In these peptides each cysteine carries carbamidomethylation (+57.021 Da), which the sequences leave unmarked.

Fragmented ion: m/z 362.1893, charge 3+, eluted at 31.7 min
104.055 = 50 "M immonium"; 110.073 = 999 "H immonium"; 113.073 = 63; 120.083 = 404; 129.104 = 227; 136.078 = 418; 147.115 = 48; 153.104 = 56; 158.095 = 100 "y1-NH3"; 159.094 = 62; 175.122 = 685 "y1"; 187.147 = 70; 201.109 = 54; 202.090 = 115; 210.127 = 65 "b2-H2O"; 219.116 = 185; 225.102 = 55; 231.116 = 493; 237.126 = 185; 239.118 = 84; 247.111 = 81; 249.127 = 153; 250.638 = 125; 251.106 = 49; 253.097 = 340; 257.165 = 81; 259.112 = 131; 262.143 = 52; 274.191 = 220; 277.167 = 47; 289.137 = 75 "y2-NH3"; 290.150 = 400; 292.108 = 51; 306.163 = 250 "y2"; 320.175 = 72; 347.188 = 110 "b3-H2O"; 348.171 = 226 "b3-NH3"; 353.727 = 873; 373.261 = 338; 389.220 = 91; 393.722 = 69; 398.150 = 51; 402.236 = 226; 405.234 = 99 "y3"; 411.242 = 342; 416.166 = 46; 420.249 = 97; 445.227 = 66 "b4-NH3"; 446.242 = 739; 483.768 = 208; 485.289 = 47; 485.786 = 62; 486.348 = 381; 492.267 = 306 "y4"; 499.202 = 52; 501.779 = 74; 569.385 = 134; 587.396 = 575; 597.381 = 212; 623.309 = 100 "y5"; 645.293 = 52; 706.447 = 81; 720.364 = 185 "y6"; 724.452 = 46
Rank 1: QVHPMSVMR (almost certain)
Molecular formula: C45H77N15O12S2
Precursor error: +13.2 ppm
Explained intensity: 27%
Cleavages seen: 6 of 8
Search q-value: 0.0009
Neutral mass: 1083.546 Da
Residues the ladder does not order: Q1-H3

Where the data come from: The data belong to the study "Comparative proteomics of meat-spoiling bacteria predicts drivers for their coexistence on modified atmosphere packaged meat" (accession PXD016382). Recorded for this sample: material: bacterial cells; medium: meat simulation medium; time: exponential growth phase. The proteins were cleaved with trypsin. Instrument = Q Exactive HF-X; fragmentation = HCD.